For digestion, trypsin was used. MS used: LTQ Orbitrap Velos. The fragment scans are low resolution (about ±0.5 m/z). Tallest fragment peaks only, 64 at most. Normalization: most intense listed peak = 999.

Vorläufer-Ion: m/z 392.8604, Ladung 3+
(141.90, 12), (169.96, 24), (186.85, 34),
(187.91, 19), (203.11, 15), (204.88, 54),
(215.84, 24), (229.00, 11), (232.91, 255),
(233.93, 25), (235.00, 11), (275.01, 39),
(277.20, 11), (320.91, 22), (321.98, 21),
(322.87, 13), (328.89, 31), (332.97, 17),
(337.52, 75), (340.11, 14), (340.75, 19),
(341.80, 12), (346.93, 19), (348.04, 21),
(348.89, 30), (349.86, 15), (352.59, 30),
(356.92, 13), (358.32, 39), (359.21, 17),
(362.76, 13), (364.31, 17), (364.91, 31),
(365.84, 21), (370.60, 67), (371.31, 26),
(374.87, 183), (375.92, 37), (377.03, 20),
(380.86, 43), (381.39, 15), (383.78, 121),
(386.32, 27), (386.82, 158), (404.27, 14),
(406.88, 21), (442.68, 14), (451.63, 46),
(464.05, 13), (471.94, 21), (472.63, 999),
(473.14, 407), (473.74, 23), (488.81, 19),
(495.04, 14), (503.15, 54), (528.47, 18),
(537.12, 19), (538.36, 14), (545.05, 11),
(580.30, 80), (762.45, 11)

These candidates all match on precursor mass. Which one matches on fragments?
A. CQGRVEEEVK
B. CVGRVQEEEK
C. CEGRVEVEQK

Selected: C, CEGRVEVEQK. b and y ions matched: 5 for A, 6 for B and 11 for C.

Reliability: 0.99
Annotation:
mz,ion
472.63,y8^2
232.91,b2
337.52,b6^2
204.88,a2
503.15,y4
451.63,b8^2
275.01,y2